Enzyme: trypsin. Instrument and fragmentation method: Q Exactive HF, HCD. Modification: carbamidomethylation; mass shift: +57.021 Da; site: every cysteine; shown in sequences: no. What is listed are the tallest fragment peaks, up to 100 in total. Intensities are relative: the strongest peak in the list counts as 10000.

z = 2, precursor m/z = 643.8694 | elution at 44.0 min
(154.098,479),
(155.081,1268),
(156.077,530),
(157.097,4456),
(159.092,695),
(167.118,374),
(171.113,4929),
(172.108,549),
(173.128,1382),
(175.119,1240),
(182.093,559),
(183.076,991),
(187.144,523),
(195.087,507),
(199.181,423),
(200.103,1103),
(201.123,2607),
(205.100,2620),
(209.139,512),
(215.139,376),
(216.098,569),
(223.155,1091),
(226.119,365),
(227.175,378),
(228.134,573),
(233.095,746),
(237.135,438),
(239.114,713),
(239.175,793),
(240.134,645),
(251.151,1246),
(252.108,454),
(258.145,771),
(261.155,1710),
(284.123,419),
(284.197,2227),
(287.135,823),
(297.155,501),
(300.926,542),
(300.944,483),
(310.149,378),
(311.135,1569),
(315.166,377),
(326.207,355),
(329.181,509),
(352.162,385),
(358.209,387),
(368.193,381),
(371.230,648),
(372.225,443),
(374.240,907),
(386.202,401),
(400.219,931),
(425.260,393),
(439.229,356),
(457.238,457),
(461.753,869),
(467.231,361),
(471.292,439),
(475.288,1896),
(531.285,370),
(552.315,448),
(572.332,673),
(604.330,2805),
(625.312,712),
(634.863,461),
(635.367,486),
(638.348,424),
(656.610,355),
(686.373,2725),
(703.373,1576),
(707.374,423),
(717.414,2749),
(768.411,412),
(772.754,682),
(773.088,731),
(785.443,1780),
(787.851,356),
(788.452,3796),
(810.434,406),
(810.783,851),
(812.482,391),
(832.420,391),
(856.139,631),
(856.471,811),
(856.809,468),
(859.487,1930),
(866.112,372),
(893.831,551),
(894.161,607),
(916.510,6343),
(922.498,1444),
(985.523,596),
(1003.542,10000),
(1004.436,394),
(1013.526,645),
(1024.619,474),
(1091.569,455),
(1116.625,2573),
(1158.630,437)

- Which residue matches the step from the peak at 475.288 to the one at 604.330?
  Delta = 129.042; match: glutamate (E) (residue mass 129.043).

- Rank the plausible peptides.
  1. GILSGAAIETLNK (confidence 99%)

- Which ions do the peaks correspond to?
  171.113 -> b2, 173.128 -> int. LS-CO, 187.144 -> int. TL-CO, 199.181 -> int. IL-CO, 200.103 -> int. GAA, 201.123 -> int. LS, 215.139 -> int. TL, 216.098 -> int. SGA, 227.175 -> int. IL, 228.134 -> int. LN, 240.134 -> int. LSG-H2O, 258.145 -> int. LSG, 261.155 -> y2, 284.197 -> b3, 287.135 -> int. SGAA, 329.181 -> int. TLN, 371.230 -> b4, 374.240 -> y3, 475.288 -> y4, 552.315 -> b7-H2O, 604.330 -> y5, 634.863 -> precursor-H2O^2, 635.367 -> precursor-H2O^2 iso1, 717.414 -> y6, 788.452 -> y7, 859.487 -> y8, 916.510 -> y9, 985.523 -> y10-H2O, 1003.542 -> y10, 1116.625 -> y11

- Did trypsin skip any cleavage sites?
  None present.

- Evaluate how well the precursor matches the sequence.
  The theoretical m/z is 643.8694, which gives an error of +0.1 ppm.